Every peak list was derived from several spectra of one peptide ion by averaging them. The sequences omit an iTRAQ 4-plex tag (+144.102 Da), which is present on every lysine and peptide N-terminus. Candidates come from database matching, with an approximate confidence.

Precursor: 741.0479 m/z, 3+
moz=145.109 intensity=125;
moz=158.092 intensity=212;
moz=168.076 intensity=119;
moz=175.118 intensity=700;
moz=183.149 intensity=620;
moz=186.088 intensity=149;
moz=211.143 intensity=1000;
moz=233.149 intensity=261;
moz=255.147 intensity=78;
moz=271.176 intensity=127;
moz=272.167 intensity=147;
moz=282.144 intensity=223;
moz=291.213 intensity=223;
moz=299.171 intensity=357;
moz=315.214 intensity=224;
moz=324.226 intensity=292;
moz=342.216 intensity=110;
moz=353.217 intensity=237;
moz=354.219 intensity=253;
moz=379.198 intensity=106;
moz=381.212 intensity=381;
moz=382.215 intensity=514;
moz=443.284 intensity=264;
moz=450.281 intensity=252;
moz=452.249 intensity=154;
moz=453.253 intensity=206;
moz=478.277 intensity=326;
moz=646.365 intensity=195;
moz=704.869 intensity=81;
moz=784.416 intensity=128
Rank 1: GIYPAVDPLDSTSTM[Oxidation]LQPR
Reliability: 90%
PTMs: oxidation on M15
Formula: C94[13C]3H157N24[15N]O32S
Calculated mass: 2220.1218 Da
Backbone bonds with an ion: 4 of 18
Protein match: ATP synthase subunit beta, chloroplastic (atpB, P19366)
Organism: Arabidopsis thaliana
Order taken from the database: G1-I2, P4-A5, V6-P18
Ions assigned:
m/z 175.12: y1
m/z 315.21: b2
m/z 478.28: b3
m/z 646.37: b5
m/z 158.09: y1-NH3
m/z 255.15: y2-NH3
m/z 382.22: y3-H2O
m/z 450.28: a3
m/z 145.11: tag ion

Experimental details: Sample from Arabidopsis thaliana. Precursor fragmentation: HCD.